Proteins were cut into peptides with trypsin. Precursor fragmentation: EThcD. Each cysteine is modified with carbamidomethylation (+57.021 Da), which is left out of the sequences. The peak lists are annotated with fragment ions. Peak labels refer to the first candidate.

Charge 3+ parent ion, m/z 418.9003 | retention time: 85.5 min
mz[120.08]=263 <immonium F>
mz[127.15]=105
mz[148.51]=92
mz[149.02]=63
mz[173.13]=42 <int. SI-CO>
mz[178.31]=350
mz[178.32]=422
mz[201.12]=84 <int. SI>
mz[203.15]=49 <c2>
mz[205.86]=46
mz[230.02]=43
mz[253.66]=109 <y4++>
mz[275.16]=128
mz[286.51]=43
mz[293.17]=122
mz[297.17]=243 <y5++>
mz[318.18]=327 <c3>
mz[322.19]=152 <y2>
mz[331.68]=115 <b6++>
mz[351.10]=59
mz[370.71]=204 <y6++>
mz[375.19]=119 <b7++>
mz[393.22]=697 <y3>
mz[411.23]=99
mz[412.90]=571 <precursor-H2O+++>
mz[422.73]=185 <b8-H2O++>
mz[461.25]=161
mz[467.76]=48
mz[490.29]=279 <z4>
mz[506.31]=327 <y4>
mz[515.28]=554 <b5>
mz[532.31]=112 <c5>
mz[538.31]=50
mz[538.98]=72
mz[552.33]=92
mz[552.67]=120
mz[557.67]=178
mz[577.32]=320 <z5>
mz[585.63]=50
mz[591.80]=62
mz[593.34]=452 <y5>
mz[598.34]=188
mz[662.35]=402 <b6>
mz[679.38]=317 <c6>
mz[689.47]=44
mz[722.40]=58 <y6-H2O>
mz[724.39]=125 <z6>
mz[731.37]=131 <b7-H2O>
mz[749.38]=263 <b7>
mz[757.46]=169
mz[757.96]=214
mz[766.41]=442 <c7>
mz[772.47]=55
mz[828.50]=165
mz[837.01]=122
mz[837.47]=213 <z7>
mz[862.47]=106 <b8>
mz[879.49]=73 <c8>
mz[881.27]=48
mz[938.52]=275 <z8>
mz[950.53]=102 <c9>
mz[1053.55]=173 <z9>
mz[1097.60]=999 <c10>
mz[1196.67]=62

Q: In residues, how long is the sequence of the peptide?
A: 11 amino acid residues.

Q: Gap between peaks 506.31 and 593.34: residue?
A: The observed gap, 87.03, agrees with the residue mass of serine (S), 87.03.

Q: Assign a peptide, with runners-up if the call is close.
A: KGDTLFSIAFR (confident)

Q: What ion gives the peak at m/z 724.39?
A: mz=724.39; ion=z6; description=the last 6 residues (FSIAFR), charge 1+

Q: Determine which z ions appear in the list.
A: z4, z5, z6, z7, z8 and z9.